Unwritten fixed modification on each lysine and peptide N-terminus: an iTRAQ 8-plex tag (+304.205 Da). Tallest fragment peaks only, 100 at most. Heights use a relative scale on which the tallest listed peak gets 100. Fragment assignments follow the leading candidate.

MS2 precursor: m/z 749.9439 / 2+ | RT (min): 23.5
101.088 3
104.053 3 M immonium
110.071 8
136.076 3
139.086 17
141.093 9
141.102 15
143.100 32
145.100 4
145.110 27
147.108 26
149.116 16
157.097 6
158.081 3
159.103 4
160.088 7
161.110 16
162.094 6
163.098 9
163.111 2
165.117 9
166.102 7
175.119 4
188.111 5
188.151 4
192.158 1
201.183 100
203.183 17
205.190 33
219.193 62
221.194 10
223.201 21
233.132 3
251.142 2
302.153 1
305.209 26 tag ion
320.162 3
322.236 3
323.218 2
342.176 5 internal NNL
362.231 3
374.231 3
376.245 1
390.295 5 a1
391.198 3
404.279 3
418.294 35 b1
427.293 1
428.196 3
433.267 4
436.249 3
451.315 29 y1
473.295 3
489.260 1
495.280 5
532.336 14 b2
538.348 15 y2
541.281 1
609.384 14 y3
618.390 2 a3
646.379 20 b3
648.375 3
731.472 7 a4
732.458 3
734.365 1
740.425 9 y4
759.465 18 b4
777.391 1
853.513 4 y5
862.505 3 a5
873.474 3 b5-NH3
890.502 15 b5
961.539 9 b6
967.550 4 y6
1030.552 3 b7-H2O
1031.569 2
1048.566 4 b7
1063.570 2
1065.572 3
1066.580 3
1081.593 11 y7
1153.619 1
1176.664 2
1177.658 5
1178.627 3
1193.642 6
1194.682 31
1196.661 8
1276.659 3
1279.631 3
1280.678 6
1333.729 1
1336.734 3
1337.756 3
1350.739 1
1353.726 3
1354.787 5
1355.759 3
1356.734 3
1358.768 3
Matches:
* LNNLMASK [99%]
Error: -4.4 ppm
Bonds covered: 7 of 7
Precursor neutral mass: 1497.873 Da
Order not fixed by the main ion series: none

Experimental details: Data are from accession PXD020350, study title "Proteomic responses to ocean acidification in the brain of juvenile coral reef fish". Sample from Acanthochromis polyacanthus. Sample details: material: whole brain; time: juvenile, 5 weeks old; extract: protein, tryptic peptides, SCX fractionated; mixed channels: control and elevated CO2 (short-term, long-term, inter-generational) for sensitive and tolerant parental phenotypes. Digestion: trypsin. The peptides were measured on Q Exactive HF.